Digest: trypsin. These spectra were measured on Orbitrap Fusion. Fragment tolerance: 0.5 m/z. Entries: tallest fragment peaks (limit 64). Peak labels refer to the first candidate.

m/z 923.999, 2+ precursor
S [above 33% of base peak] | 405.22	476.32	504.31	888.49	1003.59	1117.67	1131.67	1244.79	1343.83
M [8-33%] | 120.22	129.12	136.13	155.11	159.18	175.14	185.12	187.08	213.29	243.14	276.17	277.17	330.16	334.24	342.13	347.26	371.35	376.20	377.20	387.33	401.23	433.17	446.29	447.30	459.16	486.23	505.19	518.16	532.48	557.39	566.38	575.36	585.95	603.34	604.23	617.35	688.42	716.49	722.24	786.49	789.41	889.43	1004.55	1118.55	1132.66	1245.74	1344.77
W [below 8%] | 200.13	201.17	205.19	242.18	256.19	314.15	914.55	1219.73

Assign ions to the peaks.
120.22 immonium F | 129.12 b(2) | 175.14 y(1) | 276.17 b(3) | 405.22 b(4) | 446.29 y(4) | 476.32 a(5) | 486.23 b(5)-H2O | 504.31 b(5) | 505.19 b(5) iso1 | 557.39 y(5)-H2O or y(10)-H2O^2 | 566.38 y(10)^2 | 575.36 y(5) | 603.34 b(6) | 604.23 b(6) iso1 | 688.42 y(6) | 716.49 b(7) | 722.24 y(13)^2 | 786.49 y(14)^2 | 789.41 y(7) | 888.49 y(8) | 889.43 y(8) iso1 | 1003.59 y(9) | 1004.55 y(9) iso1 | 1131.67 y(10) | 1132.66 y(10) iso1 | 1244.79 y(11) | 1245.74 y(11) iso1 | 1343.83 y(12) | 1344.77 y(12) iso1

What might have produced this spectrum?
{"AGFEVVLKDVTLEAAER": 0.99}